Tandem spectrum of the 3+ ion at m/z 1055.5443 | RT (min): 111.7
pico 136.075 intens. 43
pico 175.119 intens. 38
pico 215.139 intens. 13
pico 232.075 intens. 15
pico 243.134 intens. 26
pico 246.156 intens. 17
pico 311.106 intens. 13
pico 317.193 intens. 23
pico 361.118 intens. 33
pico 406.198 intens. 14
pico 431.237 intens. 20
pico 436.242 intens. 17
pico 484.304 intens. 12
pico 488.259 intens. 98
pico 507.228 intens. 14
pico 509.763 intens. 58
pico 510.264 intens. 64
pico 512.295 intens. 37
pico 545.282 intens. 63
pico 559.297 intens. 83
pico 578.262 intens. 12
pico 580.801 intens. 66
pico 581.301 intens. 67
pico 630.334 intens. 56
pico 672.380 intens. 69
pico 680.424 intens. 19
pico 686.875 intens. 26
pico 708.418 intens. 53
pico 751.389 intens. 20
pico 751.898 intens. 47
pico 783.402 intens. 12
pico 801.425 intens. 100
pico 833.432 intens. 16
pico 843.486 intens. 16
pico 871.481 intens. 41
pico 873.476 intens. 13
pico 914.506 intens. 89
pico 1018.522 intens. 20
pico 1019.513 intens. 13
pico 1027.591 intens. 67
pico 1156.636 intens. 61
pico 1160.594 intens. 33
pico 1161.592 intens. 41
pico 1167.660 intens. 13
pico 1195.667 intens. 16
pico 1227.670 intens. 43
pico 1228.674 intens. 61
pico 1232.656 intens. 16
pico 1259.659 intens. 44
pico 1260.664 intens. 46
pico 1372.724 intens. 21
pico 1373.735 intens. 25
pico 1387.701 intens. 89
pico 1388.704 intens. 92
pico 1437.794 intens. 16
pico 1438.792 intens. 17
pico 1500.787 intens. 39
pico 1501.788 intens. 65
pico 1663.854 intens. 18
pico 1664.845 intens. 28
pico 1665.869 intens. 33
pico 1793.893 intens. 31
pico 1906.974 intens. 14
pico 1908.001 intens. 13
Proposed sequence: RVGAGAPVYM(ox)AAVLEYLC(cam)AEILELAGNAAR (secure, 99%)
Modified residues: oxidation on M10 and carbamidomethylation on C18 | Error: -1.5 ppm | Share of listed intensity explained: 89% | Protein: Histone H2A (TGME49_261250, A0A125YX75) | Residues: 96-125 | Taxon: Toxoplasma gondii
Annotation:
y8 801.425
y5 488.259
y13 isotope 1388.704
y9 914.506
y13 1387.701
y6 559.297
y7 672.380
b12^2 isotope 581.301
y10 1027.591
b12^2 580.801
b15 1501.788
b10^2 isotope 510.264
b11^2 545.282
y12 isotope 1228.674
y11 1156.636
b10^2 509.763
b13^2 630.334
b8 708.418
b13 isotope 1260.664
b13 1259.659
y12 1227.670
Imm-Y 136.075
b12 isotope 1161.592
b9 871.481
y14 1500.787
y1 175.119
b6 512.295
b12 1160.594
internal C(cam)AE 361.118
b16 1664.845
b14^2 686.875
internal LE 243.134
y3 317.193
b15^2 751.389
b10 1018.522
y4 431.237
a8 680.424
y15 1663.854
y2 246.156
b9^2 436.242
b15-64 isotope 1438.792
b15-64 1437.794
b13-64 1195.667
a9 843.486
internal C(cam)A 232.075
internal PVYM(ox) 507.228
internal LEY 406.198
internal YM(ox) 311.106
internal LE-28 215.139
a6 484.304
internal PVYM(ox)A 578.262

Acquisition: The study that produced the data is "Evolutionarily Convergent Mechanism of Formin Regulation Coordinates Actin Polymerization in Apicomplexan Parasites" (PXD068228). The sample was obtained from Toxoplasma gondii ME49. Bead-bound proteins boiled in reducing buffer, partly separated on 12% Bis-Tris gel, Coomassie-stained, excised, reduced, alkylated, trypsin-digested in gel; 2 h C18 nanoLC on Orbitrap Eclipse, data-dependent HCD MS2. Conditions of this sample: strain: ME49; extract: in-gel tryptic digest. Peptides were produced with trypsin as the protease. The instrument was Orbitrap Eclipse.